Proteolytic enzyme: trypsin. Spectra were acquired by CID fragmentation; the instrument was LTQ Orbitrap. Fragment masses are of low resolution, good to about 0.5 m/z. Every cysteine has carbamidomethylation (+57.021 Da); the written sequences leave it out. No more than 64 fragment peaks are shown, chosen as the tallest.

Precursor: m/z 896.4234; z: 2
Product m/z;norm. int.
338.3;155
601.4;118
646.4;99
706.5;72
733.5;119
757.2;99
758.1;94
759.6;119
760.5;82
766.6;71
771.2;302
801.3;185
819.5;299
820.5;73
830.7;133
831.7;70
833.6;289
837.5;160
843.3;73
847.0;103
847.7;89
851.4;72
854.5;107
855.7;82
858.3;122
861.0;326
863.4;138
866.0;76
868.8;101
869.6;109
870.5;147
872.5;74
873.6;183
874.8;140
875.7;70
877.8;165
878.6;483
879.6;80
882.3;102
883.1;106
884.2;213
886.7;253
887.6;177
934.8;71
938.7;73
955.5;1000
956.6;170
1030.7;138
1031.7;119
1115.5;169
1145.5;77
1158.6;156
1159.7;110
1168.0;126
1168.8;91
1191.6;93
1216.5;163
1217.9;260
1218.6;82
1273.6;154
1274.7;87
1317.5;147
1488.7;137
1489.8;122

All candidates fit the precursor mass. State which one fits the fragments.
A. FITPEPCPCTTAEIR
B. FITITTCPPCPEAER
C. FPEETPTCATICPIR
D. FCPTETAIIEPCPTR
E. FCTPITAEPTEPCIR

Option B, FITITTCPPCPEAER. Ion matches (b and y): 1 for A, 12 for B, 2 for C, 2 for D and 1 for E.

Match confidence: near certain, 99%
Matched peaks:
ion	m/z
y(5)	601.4
y(7)	858.3
y(8)	955.5
y(9)	1115.5
y(10)	1216.5
y(11)	1317.5
y(13)^2+	766.6
b(7)	837.5
b(10)	1191.6
b(13)	1488.7
b(7)-H2O	819.5
b(7)-H2O M+1	820.5
y(8) M+1	956.6
b(13) M+1	1489.8